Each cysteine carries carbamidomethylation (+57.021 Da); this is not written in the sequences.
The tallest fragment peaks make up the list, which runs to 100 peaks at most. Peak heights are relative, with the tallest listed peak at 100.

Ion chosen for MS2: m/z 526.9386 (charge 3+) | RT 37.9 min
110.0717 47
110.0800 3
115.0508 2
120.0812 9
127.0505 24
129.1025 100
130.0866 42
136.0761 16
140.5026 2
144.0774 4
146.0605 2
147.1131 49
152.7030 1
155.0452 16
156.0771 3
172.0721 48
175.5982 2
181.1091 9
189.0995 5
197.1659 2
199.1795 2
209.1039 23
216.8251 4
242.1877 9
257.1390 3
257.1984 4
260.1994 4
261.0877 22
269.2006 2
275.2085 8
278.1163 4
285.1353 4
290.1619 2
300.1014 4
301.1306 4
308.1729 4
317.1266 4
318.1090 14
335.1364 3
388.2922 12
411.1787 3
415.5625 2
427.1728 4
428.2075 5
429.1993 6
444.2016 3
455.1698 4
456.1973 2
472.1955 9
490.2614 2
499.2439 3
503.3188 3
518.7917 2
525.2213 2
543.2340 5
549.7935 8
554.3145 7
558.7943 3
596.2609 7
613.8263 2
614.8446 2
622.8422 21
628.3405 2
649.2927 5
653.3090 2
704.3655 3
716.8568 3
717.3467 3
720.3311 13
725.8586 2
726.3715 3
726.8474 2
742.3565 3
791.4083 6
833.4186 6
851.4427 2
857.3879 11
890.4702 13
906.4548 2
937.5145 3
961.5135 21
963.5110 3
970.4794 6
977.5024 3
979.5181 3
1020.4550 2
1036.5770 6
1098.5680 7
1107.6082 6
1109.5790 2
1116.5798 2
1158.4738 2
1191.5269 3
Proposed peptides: no reliable match
Neutral mass: 1577.794 Da

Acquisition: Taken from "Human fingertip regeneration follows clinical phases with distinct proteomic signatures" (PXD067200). The sample was taken from Homo sapiens. Sample details: material: wound fluid; clinical group: fingertip amputation wound; treatment: silicone finger cap. The proteins were cleaved with trypsin. The peptides were measured on Q Exactive HF.